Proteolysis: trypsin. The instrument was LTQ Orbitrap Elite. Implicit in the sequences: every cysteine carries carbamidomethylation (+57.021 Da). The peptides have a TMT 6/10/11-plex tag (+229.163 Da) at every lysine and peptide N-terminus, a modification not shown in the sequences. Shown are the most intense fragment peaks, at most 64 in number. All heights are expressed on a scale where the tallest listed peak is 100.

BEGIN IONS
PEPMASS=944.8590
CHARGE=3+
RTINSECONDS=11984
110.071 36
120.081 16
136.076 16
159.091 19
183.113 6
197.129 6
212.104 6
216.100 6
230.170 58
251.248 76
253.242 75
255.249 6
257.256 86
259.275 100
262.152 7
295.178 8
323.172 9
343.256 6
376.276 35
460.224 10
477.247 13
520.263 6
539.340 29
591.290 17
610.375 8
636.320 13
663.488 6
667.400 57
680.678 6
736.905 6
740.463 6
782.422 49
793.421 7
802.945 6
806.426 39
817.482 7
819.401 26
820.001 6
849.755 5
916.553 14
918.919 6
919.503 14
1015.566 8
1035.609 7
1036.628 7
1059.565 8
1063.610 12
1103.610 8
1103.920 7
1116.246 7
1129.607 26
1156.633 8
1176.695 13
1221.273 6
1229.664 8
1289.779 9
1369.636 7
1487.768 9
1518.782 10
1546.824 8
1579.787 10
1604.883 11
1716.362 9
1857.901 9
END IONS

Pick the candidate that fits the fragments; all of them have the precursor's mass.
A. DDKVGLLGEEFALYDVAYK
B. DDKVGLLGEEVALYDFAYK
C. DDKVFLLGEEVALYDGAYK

Answer: C

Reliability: 99%
Annotation:
ion	m/z
tag ion	230.170
y(4)	667.400
y(5)	782.422
y(1)	376.276
y(2)	539.340
y(8)	1129.607
imm. Y	136.076
imm. F	120.081
b(4)	916.553
b(6)	1176.695
b(5)	1063.610
b(10)	1604.883
b(2)	460.224
b(7)	1289.779
b(16)-NH3^2	1103.610
y(3)	610.375
b(3)	817.482
b(10)^2	802.945